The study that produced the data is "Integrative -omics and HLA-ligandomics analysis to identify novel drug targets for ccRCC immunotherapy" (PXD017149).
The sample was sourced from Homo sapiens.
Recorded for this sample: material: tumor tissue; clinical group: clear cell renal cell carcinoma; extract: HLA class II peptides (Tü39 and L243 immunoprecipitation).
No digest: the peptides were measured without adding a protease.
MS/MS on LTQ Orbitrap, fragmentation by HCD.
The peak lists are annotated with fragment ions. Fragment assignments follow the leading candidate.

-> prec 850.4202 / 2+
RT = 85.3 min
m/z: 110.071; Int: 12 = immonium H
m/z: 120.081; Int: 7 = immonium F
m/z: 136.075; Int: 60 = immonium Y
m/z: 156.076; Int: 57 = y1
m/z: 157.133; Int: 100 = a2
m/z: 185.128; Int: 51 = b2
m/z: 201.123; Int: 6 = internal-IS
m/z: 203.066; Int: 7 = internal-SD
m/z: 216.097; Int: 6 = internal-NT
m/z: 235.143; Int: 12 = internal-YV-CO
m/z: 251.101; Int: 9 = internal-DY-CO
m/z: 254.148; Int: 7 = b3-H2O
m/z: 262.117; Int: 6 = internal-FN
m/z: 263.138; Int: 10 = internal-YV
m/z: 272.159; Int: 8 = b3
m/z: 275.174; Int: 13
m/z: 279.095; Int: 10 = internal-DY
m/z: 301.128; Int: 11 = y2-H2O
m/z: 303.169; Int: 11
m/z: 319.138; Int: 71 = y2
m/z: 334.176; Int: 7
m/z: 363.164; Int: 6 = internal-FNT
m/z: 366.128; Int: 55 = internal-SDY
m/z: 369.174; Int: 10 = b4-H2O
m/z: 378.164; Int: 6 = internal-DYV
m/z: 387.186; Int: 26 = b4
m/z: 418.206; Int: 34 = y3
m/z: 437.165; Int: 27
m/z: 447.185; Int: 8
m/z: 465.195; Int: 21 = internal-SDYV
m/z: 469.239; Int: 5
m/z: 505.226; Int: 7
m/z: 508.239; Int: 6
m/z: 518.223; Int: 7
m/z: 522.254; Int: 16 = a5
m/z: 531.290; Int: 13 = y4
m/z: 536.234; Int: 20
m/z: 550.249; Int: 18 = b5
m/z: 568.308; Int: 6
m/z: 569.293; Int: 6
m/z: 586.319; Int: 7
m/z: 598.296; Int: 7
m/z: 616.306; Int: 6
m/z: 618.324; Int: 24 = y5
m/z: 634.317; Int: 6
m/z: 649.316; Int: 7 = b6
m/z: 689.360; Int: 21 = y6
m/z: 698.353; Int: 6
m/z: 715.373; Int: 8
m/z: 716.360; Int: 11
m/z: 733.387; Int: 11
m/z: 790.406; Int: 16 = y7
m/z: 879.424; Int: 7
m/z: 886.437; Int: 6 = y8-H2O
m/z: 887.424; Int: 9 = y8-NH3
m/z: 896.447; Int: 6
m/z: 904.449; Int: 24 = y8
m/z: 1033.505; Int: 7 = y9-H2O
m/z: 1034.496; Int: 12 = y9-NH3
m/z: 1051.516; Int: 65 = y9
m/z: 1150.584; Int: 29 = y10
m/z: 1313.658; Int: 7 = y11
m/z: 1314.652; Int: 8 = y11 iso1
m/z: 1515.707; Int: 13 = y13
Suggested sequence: AISDYVFNTASLVYH
Match probability: 99%
Lower-ranked matches: none in contention
Modified residues: none; Monoisotopic mass: 1698.8253 Da; Error: +0.3 ppm; Share of listed intensity explained: 82%; Bonds covered: 13 of 14; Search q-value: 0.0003; Protein: Lipopolysaccharide-binding protein (LBP, P18428); Residues: 280-294; Measured neutral mass: 1698.826 Da